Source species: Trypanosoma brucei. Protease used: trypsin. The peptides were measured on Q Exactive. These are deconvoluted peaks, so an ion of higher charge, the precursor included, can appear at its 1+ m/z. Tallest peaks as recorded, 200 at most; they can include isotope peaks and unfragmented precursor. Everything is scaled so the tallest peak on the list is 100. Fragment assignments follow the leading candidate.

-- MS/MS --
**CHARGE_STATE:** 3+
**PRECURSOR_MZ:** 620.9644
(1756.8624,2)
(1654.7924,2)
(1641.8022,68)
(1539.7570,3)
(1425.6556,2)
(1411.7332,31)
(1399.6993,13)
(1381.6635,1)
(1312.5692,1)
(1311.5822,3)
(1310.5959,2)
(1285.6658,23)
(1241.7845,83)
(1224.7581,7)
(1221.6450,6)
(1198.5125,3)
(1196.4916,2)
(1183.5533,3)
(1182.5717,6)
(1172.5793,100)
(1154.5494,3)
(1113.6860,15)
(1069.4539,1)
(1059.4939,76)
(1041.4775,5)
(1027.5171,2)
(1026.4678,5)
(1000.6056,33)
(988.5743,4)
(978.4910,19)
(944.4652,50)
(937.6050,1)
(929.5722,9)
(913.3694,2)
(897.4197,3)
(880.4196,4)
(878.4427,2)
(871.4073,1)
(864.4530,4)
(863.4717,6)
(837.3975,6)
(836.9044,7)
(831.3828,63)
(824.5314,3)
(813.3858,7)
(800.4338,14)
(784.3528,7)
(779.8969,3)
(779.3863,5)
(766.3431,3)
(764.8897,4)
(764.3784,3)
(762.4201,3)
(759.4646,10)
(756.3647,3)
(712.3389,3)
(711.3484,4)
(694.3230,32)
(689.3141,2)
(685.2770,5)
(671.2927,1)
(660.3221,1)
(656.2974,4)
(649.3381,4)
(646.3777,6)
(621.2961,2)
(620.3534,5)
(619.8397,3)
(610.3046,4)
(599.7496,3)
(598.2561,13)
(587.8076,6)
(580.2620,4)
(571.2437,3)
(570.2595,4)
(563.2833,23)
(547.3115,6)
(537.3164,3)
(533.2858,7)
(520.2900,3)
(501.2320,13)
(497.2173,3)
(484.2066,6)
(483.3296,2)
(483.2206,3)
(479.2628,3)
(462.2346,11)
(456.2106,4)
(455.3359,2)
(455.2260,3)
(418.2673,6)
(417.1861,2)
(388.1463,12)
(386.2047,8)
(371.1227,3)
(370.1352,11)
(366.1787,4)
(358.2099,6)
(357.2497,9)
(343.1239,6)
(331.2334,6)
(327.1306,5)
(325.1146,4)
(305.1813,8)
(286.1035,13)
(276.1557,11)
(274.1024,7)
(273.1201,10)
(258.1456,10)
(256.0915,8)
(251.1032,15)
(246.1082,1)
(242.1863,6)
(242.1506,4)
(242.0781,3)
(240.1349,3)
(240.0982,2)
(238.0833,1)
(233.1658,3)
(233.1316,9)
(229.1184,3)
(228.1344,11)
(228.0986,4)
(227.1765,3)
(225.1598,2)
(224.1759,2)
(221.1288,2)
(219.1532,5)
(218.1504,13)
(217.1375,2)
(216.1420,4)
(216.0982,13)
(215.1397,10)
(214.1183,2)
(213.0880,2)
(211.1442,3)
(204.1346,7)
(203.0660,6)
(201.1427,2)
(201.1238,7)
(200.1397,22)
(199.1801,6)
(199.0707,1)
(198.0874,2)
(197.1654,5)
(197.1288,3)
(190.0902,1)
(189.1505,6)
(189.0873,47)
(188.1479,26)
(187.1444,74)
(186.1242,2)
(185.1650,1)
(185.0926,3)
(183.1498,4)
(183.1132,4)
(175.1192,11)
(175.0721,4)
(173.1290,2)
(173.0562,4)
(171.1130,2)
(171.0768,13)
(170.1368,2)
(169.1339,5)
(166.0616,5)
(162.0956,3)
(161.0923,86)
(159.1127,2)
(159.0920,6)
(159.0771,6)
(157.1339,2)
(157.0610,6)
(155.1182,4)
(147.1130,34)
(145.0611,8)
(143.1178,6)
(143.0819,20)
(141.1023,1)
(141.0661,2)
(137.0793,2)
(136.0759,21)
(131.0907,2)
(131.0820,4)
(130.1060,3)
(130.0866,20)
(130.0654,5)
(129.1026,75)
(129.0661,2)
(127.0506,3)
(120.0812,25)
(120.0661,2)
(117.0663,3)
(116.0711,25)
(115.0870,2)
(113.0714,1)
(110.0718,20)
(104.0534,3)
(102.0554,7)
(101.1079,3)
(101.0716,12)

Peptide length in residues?
Peptide length = 16 residues.

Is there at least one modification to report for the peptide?
No, none.

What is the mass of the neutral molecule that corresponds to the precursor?
The calculation (m/z − 1.00728) × 3 returns 1859.871 Da.

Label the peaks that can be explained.
y1 +K at 147.11; y2 +E at 276.16; y3 +W at 462.23; y4 +T at 563.28; y5 +M at 694.32; y6 +H at 831.38; y7 +I at 944.47; y8 +D at 1059.49; y9 +I at 1172.58; y10 +I at 1285.67; y11 +N at 1399.70; y13^2+ +GT at 779.39; y14^2+ +D at 836.90; y15^2+ +S at 880.42; b2 +TS at 189.09; b7 at 689.31; y1-H2O at 129.10; y1-NH3 at 130.09; y2-H2O at 258.15; y8-H2O at 1041.48; y13-H2O at 1539.76; y14-H2O at 1654.79; y15-H2O^2+ at 871.41; b2-H2O at 171.08; b3-H2O at 286.10; b4-H2O at 343.12; a2 at 161.09; int. GT-CO at 131.08; int. GT-H2O at 141.07; int. DG-CO at 145.06; int. GT at 159.08; int. DG at 173.06; int. SD-CO at 175.07; int. TN-H2O at 198.09; int. II-CO at 199.18; int. NI-CO at 200.14; int. ID-CO at 201.12; int. SD at 203.07; int. TN at 216.10; int. II at 227.18; int. NI at 228.13; int. ID at 229.12; int. DGT-H2O at 256.09; int. GTN at 273.12; int. DGT at 274.10; int. DIH at 366.18; int. GTNI at 386.20; int. DGTN at 388.15; int. IDIH at 479.26; int. DIHM at 497.22; Imm-K at 101.11; Imm-E at 102.06; Imm-M at 104.05; Imm-H at 110.07; Imm-W at 159.09; y1-H2O 13C at 130.11; y1-NH3 13C at 131.09; a2 13C at 162.10; b2 13C at 190.09; int. NI-CO 13C at 201.14

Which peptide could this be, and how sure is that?
TSDGTNIIDIHMTWEK
Match probability: 99%
Runners-up: none close

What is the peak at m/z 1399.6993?
m/z 1399.6993 represents y11, namely the last 11 residues (NIIDIHMTWEK), charge 1+.

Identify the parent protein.
Small ribosomal subunit protein uS2 (Tb11.01.2680, Q383I8), residues 78 to 93; number of other genes with the same peptide: 1.